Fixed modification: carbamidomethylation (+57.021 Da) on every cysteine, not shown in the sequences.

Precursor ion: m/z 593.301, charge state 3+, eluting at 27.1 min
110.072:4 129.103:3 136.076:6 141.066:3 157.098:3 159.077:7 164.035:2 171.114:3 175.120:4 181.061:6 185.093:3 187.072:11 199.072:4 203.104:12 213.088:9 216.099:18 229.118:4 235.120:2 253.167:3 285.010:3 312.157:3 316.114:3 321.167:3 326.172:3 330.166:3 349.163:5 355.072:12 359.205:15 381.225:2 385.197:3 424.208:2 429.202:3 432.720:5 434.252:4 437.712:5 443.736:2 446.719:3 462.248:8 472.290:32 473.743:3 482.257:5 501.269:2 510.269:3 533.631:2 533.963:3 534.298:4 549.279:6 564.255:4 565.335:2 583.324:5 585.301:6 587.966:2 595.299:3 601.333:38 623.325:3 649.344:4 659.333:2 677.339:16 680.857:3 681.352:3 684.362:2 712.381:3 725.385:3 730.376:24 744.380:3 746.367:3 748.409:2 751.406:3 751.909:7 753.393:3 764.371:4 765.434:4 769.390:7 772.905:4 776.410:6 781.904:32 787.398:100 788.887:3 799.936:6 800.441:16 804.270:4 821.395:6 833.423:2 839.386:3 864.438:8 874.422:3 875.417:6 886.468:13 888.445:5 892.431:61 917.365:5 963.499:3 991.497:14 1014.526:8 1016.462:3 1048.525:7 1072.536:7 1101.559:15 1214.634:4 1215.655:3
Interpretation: SQGGPHLSGAVGEEIRPS (0.99)
Mods: none | Molecular formula: C74H120N24O27 | Calculated monoisotopic mass: 1776.8755 Da | Explained intensity: 70% | Backbone bonds with an ion: 13 of 17 | Protein: GRB2-related adapter protein 2 (GRAP2, O75791) | Location: 164-181 | Measured neutral mass: 1776.881 Da
Peaks accounted for: imm H (110.072) | int VG-CO (129.103) | int VG (157.098) | int GE-CO (159.077) | int AV (171.114) | y2-H2O+ (185.093) | int GE (187.072) | b2-NH3+ (199.072) | y2+ (203.104) | b2+ (216.099) | int PH (235.120) | int GEE (316.114) | b7-H2O++ (330.166) | int GGPH (349.163) | y3+ (359.205) | y7-H2O++ (385.197) | int GEEI (429.202) | b10-H2O++ (437.712) | y8++ (443.736) | b10++ (446.719) | y4+ (472.290) | b6+ (564.255) | y5-H2O+ (583.324) | y5+ (601.333) | a7+ (649.344) | b7-H2O+ (659.333) | b7+ (677.339) | y6+ (730.376) | y15-H2O++ (744.380) | b8-H2O+ (746.367) | y15++ (753.393) | b8+ (764.371) | y7-H2O+ (769.390) | y16-H2O++ (772.905) | y16++ (781.904) | y7+ (787.398) | b9+ (821.395) | a10+ (864.438) | b10-H2O+ (874.422) | y8+ (886.468) | b10+ (892.431) | a11+ (963.499) | b11+ (991.497) | y10+ (1014.526) | b12+ (1048.525) | y11+ (1101.559) | y12+ (1214.634)

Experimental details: Species sampled: Homo sapiens. MS/MS fragmentation: HCD.